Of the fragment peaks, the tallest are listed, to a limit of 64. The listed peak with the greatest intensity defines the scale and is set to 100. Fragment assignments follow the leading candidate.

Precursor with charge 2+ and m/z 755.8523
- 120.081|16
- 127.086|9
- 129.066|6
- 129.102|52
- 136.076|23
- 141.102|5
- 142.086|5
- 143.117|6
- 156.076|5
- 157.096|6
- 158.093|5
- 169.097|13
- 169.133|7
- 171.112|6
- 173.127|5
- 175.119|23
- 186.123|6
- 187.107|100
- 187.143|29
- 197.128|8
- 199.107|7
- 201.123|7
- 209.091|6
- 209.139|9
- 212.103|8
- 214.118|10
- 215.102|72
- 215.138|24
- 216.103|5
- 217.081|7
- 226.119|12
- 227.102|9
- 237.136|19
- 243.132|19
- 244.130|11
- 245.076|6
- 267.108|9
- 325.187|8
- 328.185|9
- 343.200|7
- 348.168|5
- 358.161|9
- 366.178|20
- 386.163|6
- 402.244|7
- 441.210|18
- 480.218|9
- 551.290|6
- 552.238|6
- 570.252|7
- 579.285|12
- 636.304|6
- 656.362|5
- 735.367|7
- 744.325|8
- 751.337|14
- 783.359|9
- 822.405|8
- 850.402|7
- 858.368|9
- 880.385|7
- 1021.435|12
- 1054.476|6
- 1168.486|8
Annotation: Y immonium 136.08, y1 175.12, F immonium 120.08, b2-H2O 226.12, y8 1021.44, b2 244.13, b2-NH3 227.10, y7 858.37, y6 744.33, b3-H2O 325.19, y9 1168.49, b3 343.20, b5-NH3 636.30, y1-NH3 158.09
Peptide candidates:
- KS(+27.99)VFYNYAGYDR	likely

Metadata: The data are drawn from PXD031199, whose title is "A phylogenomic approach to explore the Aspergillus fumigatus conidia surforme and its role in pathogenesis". Sample conditions: material: conidial surface peptides (trypsin shaving); medium: potato dextrose agar. Protease for the digest: trypsin. Instrument for these spectra: Q Exactive HF.